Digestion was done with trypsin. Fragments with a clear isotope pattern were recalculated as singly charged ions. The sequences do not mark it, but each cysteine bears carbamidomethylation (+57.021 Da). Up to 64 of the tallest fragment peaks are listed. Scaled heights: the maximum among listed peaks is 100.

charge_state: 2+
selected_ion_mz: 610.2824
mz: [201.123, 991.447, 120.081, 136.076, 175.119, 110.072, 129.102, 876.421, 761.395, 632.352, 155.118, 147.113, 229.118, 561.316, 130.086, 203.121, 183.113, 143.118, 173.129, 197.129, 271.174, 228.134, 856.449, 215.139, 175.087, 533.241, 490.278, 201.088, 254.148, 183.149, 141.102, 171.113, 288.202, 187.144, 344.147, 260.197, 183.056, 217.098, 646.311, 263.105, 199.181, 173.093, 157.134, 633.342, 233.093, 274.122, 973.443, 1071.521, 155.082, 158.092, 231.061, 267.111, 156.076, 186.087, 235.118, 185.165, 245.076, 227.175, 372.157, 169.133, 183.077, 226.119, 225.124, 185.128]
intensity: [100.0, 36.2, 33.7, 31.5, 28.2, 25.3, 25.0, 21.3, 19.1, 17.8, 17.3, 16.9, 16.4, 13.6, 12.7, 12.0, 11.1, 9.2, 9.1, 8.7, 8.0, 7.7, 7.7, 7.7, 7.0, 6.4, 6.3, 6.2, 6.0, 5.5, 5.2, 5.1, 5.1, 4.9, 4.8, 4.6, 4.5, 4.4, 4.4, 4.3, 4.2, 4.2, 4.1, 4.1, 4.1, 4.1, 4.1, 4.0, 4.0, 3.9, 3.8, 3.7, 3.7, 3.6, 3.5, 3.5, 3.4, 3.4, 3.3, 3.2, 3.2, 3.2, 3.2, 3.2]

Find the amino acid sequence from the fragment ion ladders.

Since the precursor at m/z 610.2824 has charge 2+, its neutral mass is 1218.550 Da.

y fragments, read from the C-terminus, starting with one water and one proton (19.018):
y1 175.119: +156.101 = R
y2 288.202: +113.083 = L/I
y? 490.278: +202.076 = possibly A + M, or D + S, or T + T (order not shown)
y? 561.316: +71.038 = A
y? 632.352: +71.036 = A
y? 761.395: +129.043 = E
y? 876.421: +115.026 = D
y? 991.447: +115.026 = D
Intact peptide (MH+) less the final y ion: 228.11 = possibly D + L/I, or E + V, or M + P (order not shown)

b-ion series, N-terminus onward, starting at 1.007 (a proton):
b2 229.118: +228.111 = possibly D + L/I, or E + V, or M + P (order not shown)
b3 344.147: +115.029 = D

These singly charged ions give only part of the sequence: [228.111]DDEAA[202.076]LR. L stands for leucine or isoleucine, which have the same mass.

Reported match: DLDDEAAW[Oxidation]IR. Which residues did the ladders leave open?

228.111: DL, 228.111 by calculation
202.076: W[Oxidation], 202.074 by calculation
Total: 1218.552 Da calculated, 1218.550 Da from the precursor.

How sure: 0.90
Peak assignments: 201.123 [a2], 991.447 [y8], 175.119 [y1], 876.421 [y7], 761.395 [y6], 632.352 [y5], 229.118 [b2], 561.316 [y4], 271.174 [y2-NH3], 490.278 [y3], 201.088 [int. EA], 288.202 [y2], 344.147 [b3], 173.093 [int. EA-CO], 973.443 [y8-H2O], 158.092 [y1-NH3], 231.061 [int. DD], 245.076 [int. DE], 183.077 [int. EA-H2O]